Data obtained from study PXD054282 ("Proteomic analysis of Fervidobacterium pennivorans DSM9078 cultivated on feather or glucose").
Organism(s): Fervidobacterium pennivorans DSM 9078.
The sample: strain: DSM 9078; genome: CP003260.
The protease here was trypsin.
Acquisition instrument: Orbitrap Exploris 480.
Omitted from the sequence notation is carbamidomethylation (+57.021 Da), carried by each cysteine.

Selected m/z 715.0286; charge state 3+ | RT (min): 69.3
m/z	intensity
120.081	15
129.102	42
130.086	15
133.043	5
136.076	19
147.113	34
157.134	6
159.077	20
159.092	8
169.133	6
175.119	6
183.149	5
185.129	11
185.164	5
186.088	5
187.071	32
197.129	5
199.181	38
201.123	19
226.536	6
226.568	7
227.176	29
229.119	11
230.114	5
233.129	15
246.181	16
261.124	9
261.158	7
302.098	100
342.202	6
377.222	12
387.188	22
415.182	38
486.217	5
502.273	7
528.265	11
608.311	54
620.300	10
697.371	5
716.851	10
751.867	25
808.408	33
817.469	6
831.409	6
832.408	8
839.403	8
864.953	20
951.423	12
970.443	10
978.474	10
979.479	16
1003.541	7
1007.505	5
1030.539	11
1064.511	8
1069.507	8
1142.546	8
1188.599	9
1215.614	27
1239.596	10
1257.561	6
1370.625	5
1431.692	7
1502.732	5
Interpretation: DADIILATDPDADRNAVMVK
How sure: 99%
Modifications: none; Molecular formula: C90H151N25O33S; Calculated mass: 2142.0627 Da; Mass error: +0.6 ppm; Matched intensity: 70%; Bonds covered: 12 of 19; Protein match: Phosphomannomutase (Ferpe_1295, H9UCY0); Position in protein: 294-313; Order not fixed by the main ion series: D1-A2, T8-D9, P10-D11, A12-D13, R14-V17
Annotation: y1-H2O at 129.102, y1-NH3 at 130.086, y1 at 147.113, internal LA-CO at 157.134, a2 at 159.077, internal LA at 185.129, internal NA at 186.088, b2 at 187.071, internal II-CO at 199.181, internal DI-CO at 201.123, internal II at 227.176, internal DI at 229.119, y2 at 246.181, b3 at 302.098, internal DII at 342.202, y3 at 377.222, a4 at 387.188, b4 at 415.182, y9²⁺ at 502.273, b5 at 528.265, y11²⁺ at 608.311, y14²⁺ at 751.867, y15²⁺ at 808.408, y7 at 817.469, y16²⁺ at 864.953, y9 at 1003.541, b10-H2O at 1007.505, y11 at 1215.614, y13 at 1431.692, y14 at 1502.732